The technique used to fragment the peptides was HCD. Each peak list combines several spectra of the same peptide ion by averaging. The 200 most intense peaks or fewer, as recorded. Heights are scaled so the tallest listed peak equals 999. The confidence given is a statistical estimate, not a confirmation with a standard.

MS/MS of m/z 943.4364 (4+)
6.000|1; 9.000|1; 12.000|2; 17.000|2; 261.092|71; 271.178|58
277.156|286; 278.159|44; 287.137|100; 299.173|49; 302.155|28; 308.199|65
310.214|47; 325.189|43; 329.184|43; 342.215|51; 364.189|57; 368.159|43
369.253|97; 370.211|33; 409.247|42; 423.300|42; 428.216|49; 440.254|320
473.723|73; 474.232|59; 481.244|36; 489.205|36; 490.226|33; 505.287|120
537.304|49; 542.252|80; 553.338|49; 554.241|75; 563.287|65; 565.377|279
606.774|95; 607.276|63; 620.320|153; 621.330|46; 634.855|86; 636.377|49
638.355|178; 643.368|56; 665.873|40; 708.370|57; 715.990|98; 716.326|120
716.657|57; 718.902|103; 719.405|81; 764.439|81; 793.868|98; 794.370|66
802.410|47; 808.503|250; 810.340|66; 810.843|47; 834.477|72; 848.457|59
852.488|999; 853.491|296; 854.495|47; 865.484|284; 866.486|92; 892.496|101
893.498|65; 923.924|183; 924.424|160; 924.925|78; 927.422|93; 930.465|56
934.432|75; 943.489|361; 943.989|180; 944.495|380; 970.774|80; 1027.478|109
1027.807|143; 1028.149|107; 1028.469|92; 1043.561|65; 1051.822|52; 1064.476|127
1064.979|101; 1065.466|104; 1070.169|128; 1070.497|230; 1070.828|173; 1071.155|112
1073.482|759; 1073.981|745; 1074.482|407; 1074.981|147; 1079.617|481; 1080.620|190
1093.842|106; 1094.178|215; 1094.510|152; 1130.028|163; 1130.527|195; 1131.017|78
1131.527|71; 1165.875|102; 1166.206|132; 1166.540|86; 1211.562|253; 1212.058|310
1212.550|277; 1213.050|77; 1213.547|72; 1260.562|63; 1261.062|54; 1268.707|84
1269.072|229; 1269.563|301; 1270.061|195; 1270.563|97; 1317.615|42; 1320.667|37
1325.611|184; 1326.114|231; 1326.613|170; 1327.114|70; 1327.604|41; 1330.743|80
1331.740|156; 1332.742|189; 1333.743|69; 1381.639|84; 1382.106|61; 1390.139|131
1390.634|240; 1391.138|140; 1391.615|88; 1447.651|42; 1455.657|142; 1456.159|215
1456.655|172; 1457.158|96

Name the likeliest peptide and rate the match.
YLSQAGAGLMELDYLPSDKVYEDEHPNDDSSRR - 99%

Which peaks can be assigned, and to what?
261.092: int. ME, 277.156: b2+, 278.159: b2+ M+1, 287.137: int. SQA, 299.173: int. GAGL, 302.155: int. GLM, 329.184: int. LSQ, 364.189: b3+, 428.216: int. PSDK, 473.723: y8++, 474.232: y8++ M+1, 489.205: int. MELD, 505.287: y4+, 542.252: y9++, 563.287: b5+, 606.774: y10++, 607.276: y10++ M+1, 715.990: y18+++, 716.326: y18+++ M+1, 716.657: y18+++ M+2, 810.340: y13++, 810.843: y13++ M+1, 923.924: y15++, 924.424: y15++ M+1, 924.925: y15++ M+2, 970.774: y24+++, 1027.478: y26+++, 1027.807: y26+++ M+1, 1028.149: y26+++ M+2, 1028.469: y26+++ M+3, 1064.476: y18-H2O++, 1064.979: y18-H2O++ M+1, 1065.466: y18-H2O++ M+2, 1070.169: y28+++, 1070.497: y28+++ M+1, 1070.828: y28+++ M+2, 1071.155: y28+++ M+3, 1073.482: y18++, 1073.981: y18++ M+1, 1074.482: y18++ M+2, 1074.981: y18++ M+3, 1093.842: y29+++, 1094.178: y29+++ M+1, 1094.510: y29+++ M+2, 1130.028: y19++, 1130.527: y19++ M+1, 1131.017: y19++ M+2, 1131.527: y19++ M+3, 1211.562: y20++, 1212.058: y20++ M+1, 1212.550: y20++ M+2, 1213.050: y20++ M+3, 1260.562: y21-NH3++, 1261.062: y21-NH3++ M+1, 1269.072: y21++, 1269.563: y21++ M+1, 1270.061: y21++ M+2, 1270.563: y21++ M+3, 1325.611: y22++, 1326.114: y22++ M+1, 1326.613: y22++ M+2, 1327.114: y22++ M+3, 1390.139: y23++, 1390.634: y23++ M+1, 1391.138: y23++ M+2, 1455.657: y24++, 1456.159: y24++ M+1, 1456.655: y24++ M+2, 1457.158: y24++ M+3